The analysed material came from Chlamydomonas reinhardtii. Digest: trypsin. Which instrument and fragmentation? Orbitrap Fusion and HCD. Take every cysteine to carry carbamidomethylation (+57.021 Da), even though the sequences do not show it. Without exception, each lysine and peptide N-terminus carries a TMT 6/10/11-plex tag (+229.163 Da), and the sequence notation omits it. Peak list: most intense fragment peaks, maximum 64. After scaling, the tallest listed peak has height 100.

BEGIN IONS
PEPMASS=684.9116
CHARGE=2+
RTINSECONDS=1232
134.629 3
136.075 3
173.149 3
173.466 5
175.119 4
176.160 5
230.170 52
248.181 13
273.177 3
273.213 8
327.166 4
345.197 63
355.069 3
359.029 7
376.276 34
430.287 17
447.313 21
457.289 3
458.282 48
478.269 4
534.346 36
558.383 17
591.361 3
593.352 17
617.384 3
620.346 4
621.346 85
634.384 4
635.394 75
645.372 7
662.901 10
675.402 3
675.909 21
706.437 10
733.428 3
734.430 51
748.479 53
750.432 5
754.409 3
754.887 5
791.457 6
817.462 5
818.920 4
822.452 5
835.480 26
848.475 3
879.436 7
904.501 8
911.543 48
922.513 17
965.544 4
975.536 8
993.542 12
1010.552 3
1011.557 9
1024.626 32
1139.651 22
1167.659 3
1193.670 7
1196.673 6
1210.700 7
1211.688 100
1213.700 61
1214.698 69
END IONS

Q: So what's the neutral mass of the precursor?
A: It is 1367.809 Da, since (m/z − 1.00728) × 2 gives that value.

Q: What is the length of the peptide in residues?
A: The peptide is 8 residues long.

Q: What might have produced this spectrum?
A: DLYITSAK - confident, 99%

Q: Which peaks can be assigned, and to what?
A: 376.276 y1, 447.313 y2, 534.346 y3, 635.394 y4, 748.479 y5, 911.543 y6, 1024.626 y7, 345.197 b1, 458.282 b2, 621.346 b3, 734.430 b4, 835.480 b5, 922.513 b6, 993.542 b7, 617.384 y4-18, 817.462 b5-18, 904.501 b6-18, 975.536 b7-18, 430.287 a2, 593.352 a3, 706.437 a4, 675.909 parent-18^2, 136.075 Imm-Y, 230.170 tag ion

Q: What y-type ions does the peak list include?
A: y1, y2, y3, y4, y5, y6 and y7.

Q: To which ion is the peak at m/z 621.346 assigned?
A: Assignment for m/z 621.346: b3, i.e. the first 3 residues (DLY), charge 1+.